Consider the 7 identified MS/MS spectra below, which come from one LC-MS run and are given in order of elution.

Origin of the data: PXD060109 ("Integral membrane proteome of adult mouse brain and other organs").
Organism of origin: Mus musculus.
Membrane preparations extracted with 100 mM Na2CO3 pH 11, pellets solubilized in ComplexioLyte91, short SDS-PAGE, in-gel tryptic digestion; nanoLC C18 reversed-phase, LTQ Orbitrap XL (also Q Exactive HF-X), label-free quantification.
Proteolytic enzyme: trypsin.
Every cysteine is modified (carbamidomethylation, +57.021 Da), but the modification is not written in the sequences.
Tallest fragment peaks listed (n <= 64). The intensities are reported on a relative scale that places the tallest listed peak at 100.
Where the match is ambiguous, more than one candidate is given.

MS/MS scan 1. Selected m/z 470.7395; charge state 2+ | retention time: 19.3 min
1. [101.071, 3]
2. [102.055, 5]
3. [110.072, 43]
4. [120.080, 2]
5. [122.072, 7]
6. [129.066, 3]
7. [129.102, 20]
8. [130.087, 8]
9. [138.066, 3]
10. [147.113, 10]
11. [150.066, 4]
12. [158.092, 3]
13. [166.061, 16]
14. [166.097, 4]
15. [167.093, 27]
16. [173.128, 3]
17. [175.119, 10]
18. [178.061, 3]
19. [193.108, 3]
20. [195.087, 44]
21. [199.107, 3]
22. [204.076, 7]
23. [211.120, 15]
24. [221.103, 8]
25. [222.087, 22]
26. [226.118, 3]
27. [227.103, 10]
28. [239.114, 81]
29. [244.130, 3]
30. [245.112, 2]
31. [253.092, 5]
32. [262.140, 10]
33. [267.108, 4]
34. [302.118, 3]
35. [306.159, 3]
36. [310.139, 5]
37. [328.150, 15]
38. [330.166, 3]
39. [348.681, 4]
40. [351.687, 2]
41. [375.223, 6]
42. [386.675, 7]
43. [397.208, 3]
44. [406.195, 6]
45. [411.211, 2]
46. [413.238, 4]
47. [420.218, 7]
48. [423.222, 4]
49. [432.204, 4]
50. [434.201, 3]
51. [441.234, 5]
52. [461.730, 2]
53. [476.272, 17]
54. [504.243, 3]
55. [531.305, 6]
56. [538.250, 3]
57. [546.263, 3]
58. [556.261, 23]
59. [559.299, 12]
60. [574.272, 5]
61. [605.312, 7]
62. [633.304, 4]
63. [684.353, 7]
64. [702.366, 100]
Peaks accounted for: 147.113 = y1; 262.140 = y2; 375.223 = y3; 476.272 = y4; 605.312 = y5; 702.366 = y6; 351.687 = y6^2; 420.218 = y7^2; 239.114 = b2; 129.102 = y1-H2O; 130.087 = y1-NH3; 244.130 = y2-H2O; 245.112 = y2-NH3; 684.353 = y6-H2O; 411.211 = y7-H2O^2; 221.103 = b2-H2O; 211.120 = a2; 461.730 = parent-H2O^2; 199.107 = internal PE-CO; 227.103 = internal PE; 310.139 = internal PET-H2O; 328.150 = internal PET; 330.166 = internal TLD; 441.234 = internal PETL; 556.261 = internal PETLD; 102.055 = immonium E; 110.072 = immonium H
Leading candidate: THPETLDK
Estimated confidence: 99%
Lower-ranked matches: none close
Molecular formula: C40H65N11O15; Matched intensity: 63%; From protein: Myoglobin (Mb, P04247); Protein's organism: Mus musculus; Precursor neutral mass: 939.464 Da

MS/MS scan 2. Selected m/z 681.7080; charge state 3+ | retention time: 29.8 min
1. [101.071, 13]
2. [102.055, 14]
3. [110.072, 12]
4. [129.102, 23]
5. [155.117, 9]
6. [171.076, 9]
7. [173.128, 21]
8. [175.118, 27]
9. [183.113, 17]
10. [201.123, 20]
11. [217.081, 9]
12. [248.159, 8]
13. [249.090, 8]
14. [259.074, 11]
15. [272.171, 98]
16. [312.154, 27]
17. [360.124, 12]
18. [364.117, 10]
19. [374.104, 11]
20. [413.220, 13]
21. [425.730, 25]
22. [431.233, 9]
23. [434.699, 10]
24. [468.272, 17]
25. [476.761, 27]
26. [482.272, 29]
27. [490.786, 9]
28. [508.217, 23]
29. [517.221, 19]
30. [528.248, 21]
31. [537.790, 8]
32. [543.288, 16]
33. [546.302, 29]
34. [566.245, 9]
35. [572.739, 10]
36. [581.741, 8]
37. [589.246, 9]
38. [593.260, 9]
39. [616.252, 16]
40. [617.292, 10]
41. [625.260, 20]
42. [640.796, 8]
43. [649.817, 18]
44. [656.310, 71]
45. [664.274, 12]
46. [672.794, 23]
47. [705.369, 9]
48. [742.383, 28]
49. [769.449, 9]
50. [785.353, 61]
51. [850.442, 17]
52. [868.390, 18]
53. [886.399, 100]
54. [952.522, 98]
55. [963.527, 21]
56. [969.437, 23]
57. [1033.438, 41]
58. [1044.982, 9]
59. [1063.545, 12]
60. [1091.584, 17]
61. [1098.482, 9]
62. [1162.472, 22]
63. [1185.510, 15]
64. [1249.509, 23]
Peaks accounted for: 248.159 = y2; 543.288 = y5; 742.383 = y7; 952.522 = y9; 476.761 = y9^2; 129.102 = b2^2; 850.442 = b8; 425.730 = b8^2; 963.527 = b9; 482.272 = b9^2; 1091.584 = b10; 546.302 = b10^2; 1063.545 = y10-NH3; 537.790 = b10-NH3^2; 101.071 = immonium Q; 102.055 = immonium E; 110.072 = immonium H
Leading candidate: KKGQHAAEIQPLAQSHATK
Estimated confidence: 90%
Lower-ranked matches: none close
Molecular formula: C88H147N29O27; Matched intensity: 29%; From protein: Myoglobin (Mb, P04247); Protein's organism: Mus musculus; Precursor neutral mass: 2042.102 Da

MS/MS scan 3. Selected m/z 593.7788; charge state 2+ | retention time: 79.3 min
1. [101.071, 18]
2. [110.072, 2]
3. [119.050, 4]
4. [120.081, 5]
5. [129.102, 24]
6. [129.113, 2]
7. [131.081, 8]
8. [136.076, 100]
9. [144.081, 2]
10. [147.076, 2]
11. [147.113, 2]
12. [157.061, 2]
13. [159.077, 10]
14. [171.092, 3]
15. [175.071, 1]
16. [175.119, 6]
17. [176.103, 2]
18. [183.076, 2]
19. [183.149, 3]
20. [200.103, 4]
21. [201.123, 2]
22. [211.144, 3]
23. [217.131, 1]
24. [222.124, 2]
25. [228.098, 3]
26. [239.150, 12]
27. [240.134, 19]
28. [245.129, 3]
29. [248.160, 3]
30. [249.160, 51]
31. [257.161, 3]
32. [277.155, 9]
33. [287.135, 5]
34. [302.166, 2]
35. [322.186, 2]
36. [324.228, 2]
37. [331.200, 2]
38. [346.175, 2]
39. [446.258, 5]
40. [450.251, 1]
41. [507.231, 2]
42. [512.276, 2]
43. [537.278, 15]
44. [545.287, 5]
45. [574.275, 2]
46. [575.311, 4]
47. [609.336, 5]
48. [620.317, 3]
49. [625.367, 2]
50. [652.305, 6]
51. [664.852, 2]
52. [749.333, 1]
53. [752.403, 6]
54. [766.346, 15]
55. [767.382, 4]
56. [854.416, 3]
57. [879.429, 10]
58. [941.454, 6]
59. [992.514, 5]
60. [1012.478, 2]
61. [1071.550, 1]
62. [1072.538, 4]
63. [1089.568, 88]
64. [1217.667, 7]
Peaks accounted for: 175.119 = y1; 507.231 = y4; 620.317 = y5; 767.382 = y6; 854.416 = y7; 941.454 = y8; 1012.478 = y9; 175.071 = b2; 245.129 = y2-NH3; 157.061 = b2-H2O; 228.098 = b3-H2O; 147.076 = a2; 120.081 = immonium F; 129.113 = immonium R
Leading candidate: SSASSFLNMSR
Estimated confidence: 90%
Lower-ranked matches: none close
Molecular formula: C48H79N15O18S; Matched intensity: 8%; From protein: AarF domain-containing protein kinase 1 (Adck1, Q9D0L4); Protein's organism: Mus musculus; Precursor neutral mass: 1185.543 Da
Likely also present: YLSAQKPLLNDSQFR (3+, m/z 593.98): 277.155 = b2; 322.186 = y2; 537.278 = y4; 652.305 = y5; 766.346 = y6; 879.429 = y7; 992.514 = y8; 1089.568 = y9; 1217.667 = y10

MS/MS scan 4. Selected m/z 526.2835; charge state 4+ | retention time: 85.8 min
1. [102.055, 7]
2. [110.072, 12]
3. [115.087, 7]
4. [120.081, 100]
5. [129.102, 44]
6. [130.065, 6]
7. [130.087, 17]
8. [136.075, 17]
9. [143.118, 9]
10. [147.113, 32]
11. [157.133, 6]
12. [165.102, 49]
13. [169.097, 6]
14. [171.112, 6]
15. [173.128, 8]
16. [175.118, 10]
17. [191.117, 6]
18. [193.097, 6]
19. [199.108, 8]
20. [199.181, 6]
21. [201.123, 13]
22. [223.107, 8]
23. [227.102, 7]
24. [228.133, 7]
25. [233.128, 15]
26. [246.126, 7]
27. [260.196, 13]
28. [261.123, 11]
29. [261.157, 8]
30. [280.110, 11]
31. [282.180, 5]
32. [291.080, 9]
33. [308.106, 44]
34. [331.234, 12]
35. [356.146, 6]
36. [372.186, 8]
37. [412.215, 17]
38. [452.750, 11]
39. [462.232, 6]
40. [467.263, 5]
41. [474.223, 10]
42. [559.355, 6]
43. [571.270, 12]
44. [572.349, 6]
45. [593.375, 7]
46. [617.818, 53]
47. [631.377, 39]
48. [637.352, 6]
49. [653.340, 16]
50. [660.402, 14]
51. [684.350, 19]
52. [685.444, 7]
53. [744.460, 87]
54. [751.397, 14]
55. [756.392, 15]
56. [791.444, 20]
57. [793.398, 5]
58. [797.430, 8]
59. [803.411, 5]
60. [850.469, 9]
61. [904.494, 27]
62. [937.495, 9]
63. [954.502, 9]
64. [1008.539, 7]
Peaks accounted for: 147.113 = y1; 260.196 = y2; 637.352 = y5; 1008.539 = y8; 617.818 = y10^2; 412.215 = y10^3; 653.340 = y11^2; 474.223 = b4; 571.270 = b5; 684.350 = b6; 797.430 = b7; 129.102 = y1-H2O; 130.087 = y1-NH3; 199.108 = b2-NH3; 850.469 = b8-H2O; 282.180 = internal LAP; 356.146 = internal EEP; 372.186 = internal ENK; 102.055 = immonium E; 120.081 = immonium F
Leading candidate: SKEEPLLAPEENKFETLK
Estimated confidence: 90%
Lower-ranked matches: none close
Molecular formula: C94H152N22O32; Matched intensity: 40%; From protein: Protein phosphatase 1 regulatory subunit 3A (Ppp1r3a, Q99MR9); Protein's organism: Mus musculus; Precursor neutral mass: 2101.105 Da

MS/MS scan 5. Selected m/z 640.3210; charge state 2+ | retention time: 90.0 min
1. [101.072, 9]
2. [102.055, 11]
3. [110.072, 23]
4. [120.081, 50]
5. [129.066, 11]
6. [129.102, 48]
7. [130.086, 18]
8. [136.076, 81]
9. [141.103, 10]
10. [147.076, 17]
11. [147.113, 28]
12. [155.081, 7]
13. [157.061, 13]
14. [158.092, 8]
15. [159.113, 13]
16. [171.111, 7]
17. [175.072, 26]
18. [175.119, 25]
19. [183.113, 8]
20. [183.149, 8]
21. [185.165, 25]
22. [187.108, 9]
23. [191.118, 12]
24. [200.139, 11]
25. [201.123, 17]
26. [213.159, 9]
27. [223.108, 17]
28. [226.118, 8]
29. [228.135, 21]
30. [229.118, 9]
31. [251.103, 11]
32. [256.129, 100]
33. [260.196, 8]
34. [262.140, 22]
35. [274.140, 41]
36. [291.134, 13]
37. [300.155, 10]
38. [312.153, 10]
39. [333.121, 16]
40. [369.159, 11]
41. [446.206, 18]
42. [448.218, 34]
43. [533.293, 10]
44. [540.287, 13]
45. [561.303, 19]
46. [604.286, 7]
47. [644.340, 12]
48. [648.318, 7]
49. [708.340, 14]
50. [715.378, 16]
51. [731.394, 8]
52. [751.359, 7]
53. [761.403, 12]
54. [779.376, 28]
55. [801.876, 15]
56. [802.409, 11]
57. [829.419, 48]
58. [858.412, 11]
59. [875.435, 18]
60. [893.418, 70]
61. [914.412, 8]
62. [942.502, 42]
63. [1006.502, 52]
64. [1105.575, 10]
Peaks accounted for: 147.113 = y1; 262.140 = y2; 448.218 = y3; 561.303 = y4; 708.340 = y5; 779.376 = y6; 893.418 = y7; 1006.502 = y8; 1105.575 = y9; 175.072 = b2; 274.140 = b3; 129.102 = y1-H2O; 130.086 = y1-NH3; 644.340 = y5-CH4SO; 715.378 = y6-CH4SO; 829.419 = y7-CH4SO; 942.502 = y8-CH4SO; 157.061 = b2-H2O; 256.129 = b3-H2O; 147.076 = a2; 333.121 = internal NAM[+15.9949]; 446.206 = internal INAM[+15.9949]
Leading candidate: SSVINAM[+15.9949]LWDK
Estimated confidence: 99%
Lower-ranked matches: none close
Molecular formula: C56H90N14O18S; Matched intensity: 54%; From protein: Mitofusin-1 (Mfn1, Q811U4); Protein's organism: Mus musculus; Precursor neutral mass: 1278.627 Da

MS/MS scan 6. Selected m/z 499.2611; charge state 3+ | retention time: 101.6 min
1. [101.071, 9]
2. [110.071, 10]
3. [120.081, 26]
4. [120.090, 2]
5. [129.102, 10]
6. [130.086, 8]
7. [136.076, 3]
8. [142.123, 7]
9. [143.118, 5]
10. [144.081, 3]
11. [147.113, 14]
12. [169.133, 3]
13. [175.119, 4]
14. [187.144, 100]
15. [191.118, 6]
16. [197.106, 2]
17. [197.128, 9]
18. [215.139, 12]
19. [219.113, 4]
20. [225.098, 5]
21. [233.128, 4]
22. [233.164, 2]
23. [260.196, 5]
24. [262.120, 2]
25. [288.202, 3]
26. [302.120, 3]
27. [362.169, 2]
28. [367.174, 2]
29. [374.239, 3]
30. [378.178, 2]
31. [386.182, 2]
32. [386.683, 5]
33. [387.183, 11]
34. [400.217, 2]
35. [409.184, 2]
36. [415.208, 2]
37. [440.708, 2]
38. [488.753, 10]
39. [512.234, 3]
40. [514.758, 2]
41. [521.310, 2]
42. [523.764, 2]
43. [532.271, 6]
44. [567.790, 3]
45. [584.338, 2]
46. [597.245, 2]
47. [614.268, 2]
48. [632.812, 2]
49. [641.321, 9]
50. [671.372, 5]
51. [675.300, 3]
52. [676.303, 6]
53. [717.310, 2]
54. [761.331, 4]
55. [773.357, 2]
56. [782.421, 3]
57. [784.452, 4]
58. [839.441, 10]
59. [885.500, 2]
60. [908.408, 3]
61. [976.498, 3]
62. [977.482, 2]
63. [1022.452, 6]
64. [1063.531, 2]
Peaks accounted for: 147.113 = y1; 260.196 = y2; 374.239 = y3; 521.310 = y4; 782.421 = y6; 839.441 = y7; 976.498 = y8; 488.753 = y8^2; 1063.531 = y9; 532.271 = y9^2; 567.790 = y10^2; 641.321 = y11^2; 215.139 = b2; 129.102 = y1-H2O; 130.086 = y1-NH3; 632.812 = y11-NH3^2; 197.128 = b2-H2O; 187.144 = a2; 191.118 = internal FA-CO; 219.113 = internal FA; 225.098 = internal SH; 262.120 = internal NF; 409.184 = internal NFF; 110.071 = immonium H; 120.081 = immonium F
Leading candidate: TIFASHGNFFNIK
Estimated confidence: 99%
Lower-ranked matches: none close
Molecular formula: C71H102N18O18; Matched intensity: 68%; From protein: Fat storage-inducing transmembrane protein 1 (Fitm1, Q91V79); Protein's organism: Mus musculus; Precursor neutral mass: 1494.761 Da

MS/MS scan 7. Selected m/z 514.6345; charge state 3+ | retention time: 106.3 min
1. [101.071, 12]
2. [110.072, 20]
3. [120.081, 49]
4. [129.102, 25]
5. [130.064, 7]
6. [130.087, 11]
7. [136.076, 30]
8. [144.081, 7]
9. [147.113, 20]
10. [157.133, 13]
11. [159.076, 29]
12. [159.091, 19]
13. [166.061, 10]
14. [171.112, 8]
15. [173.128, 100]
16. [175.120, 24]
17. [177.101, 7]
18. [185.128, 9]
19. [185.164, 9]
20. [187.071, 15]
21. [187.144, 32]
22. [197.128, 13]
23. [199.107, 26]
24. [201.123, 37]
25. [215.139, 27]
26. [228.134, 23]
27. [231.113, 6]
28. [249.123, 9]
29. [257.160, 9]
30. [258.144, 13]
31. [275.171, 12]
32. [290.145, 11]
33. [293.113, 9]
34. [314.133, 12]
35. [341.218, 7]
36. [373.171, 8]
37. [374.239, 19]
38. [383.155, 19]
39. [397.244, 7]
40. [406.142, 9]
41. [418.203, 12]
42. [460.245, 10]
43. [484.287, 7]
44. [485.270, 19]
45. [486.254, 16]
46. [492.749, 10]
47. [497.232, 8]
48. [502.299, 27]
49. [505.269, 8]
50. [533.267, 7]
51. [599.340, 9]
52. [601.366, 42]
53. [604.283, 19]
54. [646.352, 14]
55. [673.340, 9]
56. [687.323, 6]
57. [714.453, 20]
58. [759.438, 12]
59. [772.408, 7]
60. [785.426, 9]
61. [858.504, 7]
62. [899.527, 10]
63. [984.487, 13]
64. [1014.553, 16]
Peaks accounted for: 147.113 = y1; 275.171 = y2; 374.239 = y3; 502.299 = y4; 601.366 = y5; 714.453 = y6; 899.527 = y9; 1014.553 = y10; 201.123 = b2; 129.102 = y1-H2O; 130.087 = y1-NH3; 257.160 = y2-H2O; 258.144 = y2-NH3; 484.287 = y4-H2O; 485.270 = y4-NH3; 397.244 = b4-H2O; 173.128 = a2; 341.218 = internal LVQ; 101.071 = immonium Q
Leading candidate: SIITLDGGALVQVQK
Estimated confidence: 99%
Lower-ranked matches: none close
Molecular formula: C68H120N18O22; Matched intensity: 39%; From protein: Fatty acid-binding protein, adipocyte (Fabp4, P04117); Protein's organism: Mus musculus; Precursor neutral mass: 1540.882 Da